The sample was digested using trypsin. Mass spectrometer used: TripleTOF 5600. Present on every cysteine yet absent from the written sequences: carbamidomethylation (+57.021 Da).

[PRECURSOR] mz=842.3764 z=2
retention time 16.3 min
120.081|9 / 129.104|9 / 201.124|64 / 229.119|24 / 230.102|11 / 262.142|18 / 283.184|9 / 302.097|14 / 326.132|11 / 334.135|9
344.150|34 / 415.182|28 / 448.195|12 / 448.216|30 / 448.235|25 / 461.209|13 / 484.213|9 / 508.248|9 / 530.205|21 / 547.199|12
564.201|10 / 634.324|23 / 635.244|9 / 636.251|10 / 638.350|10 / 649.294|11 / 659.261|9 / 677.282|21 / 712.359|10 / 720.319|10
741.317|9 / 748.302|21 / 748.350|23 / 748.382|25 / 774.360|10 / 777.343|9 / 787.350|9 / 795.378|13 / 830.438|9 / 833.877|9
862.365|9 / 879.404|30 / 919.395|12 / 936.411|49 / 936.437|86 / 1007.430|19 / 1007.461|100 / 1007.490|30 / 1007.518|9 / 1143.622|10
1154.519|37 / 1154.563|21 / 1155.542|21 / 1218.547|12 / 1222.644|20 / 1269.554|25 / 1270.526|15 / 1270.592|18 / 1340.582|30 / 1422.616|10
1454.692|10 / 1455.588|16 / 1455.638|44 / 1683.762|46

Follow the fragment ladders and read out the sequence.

At charge 2+, a precursor m/z of 842.3764 gives a neutral mass of 1682.738 Da.

Starting from water plus a proton (19.018), the y series reads from the C-terminus:
y2 262.142: +243.124 = a mass that would fit D + K, or R + S
y3 448.216: +186.074 = W
y5 634.324: +186.108 = a mass that would fit S + V
y6 748.350: +114.026 = N
y7 879.404: +131.054 = M
y8 936.437: +57.033 = G
y9 1007.461: +71.024 = A
y10 1154.519: +147.058 = F
y11 1269.554: +115.035 = D
y12 1340.582: +71.028 = A
From: last y ion; to: whole peptide (MH+); difference: 343.16 = an open gap

b ions: N-terminus first, starting mass one proton (1.007):
b2 229.119: +228.112 = a mass that would fit D + L/I, or E + V, or M + P
b3 344.150: +115.031 = D
b4 415.182: +71.032 = A
b5 530.205: +115.023 = D
b6 677.282: +147.077 = F
b7 748.302: +71.020 = A

The steps fix [gap 228.112]DADFAGMN[gap 186.108]W[gap 243.124], where a mass stands for residues that they leave open.

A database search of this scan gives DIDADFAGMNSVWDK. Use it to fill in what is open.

The gap of 228.112 is DI, calculated 228.111.
The gap of 186.108 is SV, calculated 186.100.
The gap of 243.124 is DK, calculated 243.122.
Peptide mass: 1682.725 Da (calculated).

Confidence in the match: 90%
Peak assignments:
  120.08 immonium F
  129.10 y(1)-H2O
  201.12 a(2)
  229.12 b(2)
  262.14 y(2)
  302.10 internal-DAD
  326.13 b(3)-H2O
  344.15 b(3)
  415.18 b(4)
  448.22 y(3)
  530.21 b(5)
  634.32 y(5)
  659.26 b(6)-H2O
  677.28 b(6)
  720.32 a(7)
  748.30 b(7)
  748.35 y(6)
  862.37 y(7)-NH3
  879.40 y(7)
  919.40 y(8)-NH3
  936.44 y(8)
  1007.46 y(9)
  1154.52 y(10)
  1269.55 y(11)
  1340.58 y(12)
  1422.62 b(13)
  1455.64 y(13)